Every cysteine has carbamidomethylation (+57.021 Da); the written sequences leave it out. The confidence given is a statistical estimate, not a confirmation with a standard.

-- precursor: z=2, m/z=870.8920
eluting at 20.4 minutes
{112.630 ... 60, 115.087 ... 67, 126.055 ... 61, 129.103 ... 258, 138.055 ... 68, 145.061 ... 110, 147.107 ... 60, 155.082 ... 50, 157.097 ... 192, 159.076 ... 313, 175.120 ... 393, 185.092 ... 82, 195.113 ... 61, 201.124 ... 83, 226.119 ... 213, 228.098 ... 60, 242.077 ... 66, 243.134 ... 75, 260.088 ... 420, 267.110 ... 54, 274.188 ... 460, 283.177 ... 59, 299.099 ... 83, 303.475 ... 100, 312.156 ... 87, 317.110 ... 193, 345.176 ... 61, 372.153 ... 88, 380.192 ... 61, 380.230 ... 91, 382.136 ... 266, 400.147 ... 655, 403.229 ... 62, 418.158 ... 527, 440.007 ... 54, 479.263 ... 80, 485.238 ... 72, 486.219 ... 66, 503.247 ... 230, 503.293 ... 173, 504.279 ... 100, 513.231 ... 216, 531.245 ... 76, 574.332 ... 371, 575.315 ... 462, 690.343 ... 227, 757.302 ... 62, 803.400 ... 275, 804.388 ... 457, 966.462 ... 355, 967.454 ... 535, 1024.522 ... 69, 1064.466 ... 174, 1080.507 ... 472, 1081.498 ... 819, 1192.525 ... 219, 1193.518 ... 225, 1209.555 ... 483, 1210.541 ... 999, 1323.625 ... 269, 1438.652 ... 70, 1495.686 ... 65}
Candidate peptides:
* TGSGDIENYNDATQ(+0.98)VR 0.95
Mods: deamidation on Q14; Formula: C70H109N21O31; Theoretical neutral mass: 1739.7598 Da; Precursor mass error: +5.5 ppm; Explained intensity: 65%; Backbone bonds with an ion: 14 of 15; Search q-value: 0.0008; Precursor neutral mass: 1739.769 Da
Matched peaks: internal-GS (145.061); b2+ (159.076); y1+ (175.120); b3-H2O+ (228.098); internal-SGD-H2O (242.077); internal-IE (243.134); internal-SGD (260.088); y2+ (274.188); internal-GSGD (317.110); b5-H2O+ (400.147); y3+ (403.229); b5+ (418.158); a6+ (503.247); y4+ (504.279); b6-H2O+ (513.231); b6+ (531.245); y5+ (575.315); y6+ (690.343); b8-NH3+ (757.302); y7+ (804.388); y8+ (967.454); y9-NH3+ (1064.466); y9+ (1081.498); y10-H2O+ (1192.525); y10-NH3+ (1193.518); y10+ (1210.541); y11+ (1323.625); y12+ (1438.652); y13+ (1495.686)

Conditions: The sample material stems from Homo sapiens. The sample: material: sputum. The protein sample was treated with trypsin for digestion. The mass spectrometer was Q Exactive HF.